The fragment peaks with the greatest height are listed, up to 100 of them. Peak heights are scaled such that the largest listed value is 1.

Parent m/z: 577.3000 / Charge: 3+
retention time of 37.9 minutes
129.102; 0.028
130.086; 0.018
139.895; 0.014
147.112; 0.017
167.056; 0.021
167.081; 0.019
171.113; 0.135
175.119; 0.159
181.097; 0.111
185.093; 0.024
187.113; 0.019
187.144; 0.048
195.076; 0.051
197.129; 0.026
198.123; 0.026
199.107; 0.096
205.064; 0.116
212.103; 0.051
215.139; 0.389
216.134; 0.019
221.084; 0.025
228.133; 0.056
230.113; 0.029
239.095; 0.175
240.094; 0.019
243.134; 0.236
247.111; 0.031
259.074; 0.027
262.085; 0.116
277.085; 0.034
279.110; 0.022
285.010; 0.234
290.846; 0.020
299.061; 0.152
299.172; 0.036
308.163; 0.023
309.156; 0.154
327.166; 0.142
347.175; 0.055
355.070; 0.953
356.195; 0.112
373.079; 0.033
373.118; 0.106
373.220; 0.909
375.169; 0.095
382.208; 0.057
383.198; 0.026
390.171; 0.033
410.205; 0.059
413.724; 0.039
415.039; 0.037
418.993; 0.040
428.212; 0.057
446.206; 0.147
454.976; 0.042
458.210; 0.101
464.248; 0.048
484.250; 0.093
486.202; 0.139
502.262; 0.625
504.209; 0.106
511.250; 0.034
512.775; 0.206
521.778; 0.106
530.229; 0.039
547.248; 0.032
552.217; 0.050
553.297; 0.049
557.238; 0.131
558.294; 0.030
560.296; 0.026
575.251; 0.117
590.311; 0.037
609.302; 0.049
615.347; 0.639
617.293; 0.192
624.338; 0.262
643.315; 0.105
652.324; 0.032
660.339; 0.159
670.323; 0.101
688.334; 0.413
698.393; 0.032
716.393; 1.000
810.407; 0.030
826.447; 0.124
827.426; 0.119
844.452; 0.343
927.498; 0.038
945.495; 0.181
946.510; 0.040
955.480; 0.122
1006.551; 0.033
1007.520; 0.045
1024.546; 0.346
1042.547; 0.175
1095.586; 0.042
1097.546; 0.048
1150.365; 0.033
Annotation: 171.113: internal-GL, 175.119: y1, 181.097: internal-PT-H2O, 187.113: y3²⁺, 199.107: internal-PT, 205.064: internal-M[Oxidation]G, 212.103: internal-TQ-H2O, 215.139: a2, 228.133: internal-GGL, 230.113: internal-TQ, 243.134: b2, 259.074: internal-EM[Oxidation]-H2O, 262.085: internal-M[Oxidation]GG, 277.085: internal-EM[Oxidation], 299.172: y5-H2O²⁺, 309.156: internal-PTQ-H2O, 327.166: internal-PTQ, 356.195: y3-NH3, 373.220: y3, 375.169: internal-M[Oxidation]GGL, 390.171: b3, 413.724: y7-H2O²⁺, 428.212: internal-PTQT, 464.248: y8-H2O²⁺, 484.250: y4-H2O, 486.202: b5-H2O, 502.262: y4, 504.209: b5, 512.775: y9-H2O²⁺, 521.778: y9²⁺, 553.297: b6-CH4SO, 615.347: y5, 617.293: b6, 624.338: b7-CH4SO, 660.339: a7, 670.323: b7-H2O, 688.334: b7, 716.393: y6, 826.447: y7-H2O, 827.426: y7-NH3, 844.452: y7, 927.498: y8-H2O, 945.495: y8, 1024.546: y9-H2O, 1042.547: y9, 1095.586: y10-H2O
Top candidate: LEM[Oxidation]GGLAPTQTLEPTR
Reliability: 99%
Calculated monoisotopic mass: 1728.8716 Da
Intensity explained: 70%
Bond coverage: 12 of 15
Source protein: Glutamate receptor ionotropic, delta-1 (GRID1, Q9ULK0)
Protein's organism: Homo sapiens

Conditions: The material is from Homo sapiens. Peptides were fragmented with HCD.